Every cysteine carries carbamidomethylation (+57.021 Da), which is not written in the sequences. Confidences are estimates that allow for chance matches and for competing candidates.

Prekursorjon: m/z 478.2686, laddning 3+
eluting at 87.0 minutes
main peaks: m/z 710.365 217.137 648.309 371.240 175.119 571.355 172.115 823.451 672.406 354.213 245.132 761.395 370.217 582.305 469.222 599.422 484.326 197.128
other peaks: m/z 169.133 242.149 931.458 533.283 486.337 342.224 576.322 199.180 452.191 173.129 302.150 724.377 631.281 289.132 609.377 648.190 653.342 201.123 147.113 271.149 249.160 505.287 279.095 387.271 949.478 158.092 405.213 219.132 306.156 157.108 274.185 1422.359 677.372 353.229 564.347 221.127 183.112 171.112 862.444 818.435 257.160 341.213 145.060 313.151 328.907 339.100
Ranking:
1. RNVYDLTSIPVR (confidence 99%)
Precursor mass error: +0.4 ppm
Explained intensity: 48%
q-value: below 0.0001
Taxon: Homo sapiens
Observed mass: 1431.784 Da
Peak identities:
* 175.119 = y1
* 274.185 = y2
* 371.240 = y3
* 484.326 = y4
* 571.355 = y5
* 672.406 = y6
* 271.149 = b2
* 370.217 = b3
* 533.283 = b4
* 648.309 = b5
* 761.395 = b6
* 862.444 = b7
* 949.478 = b8
* 157.108 = y1-H2O
* 158.092 = y1-NH3
* 257.160 = y2-NH3
* 353.229 = y3-H2O
* 354.213 = y3-NH3
* 631.281 = b5-NH3
* 931.458 = b8-H2O
* 342.224 = a3
* 505.287 = a4
* 169.133 = int(PV-CO)
* 173.129 = int(SI-CO)
* 183.112 = int(SI-H2O)
* 197.128 = int(PV)
* 201.123 = int(SI)
* 279.095 = int(YD)

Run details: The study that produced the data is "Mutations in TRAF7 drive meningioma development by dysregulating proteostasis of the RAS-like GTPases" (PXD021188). Sample species: Homo sapiens. Sample conditions: material: primary meningeal cells; extract: tryptic digest, total proteome. Protein digestion was performed with trypsin. The data come from Q Exactive HF.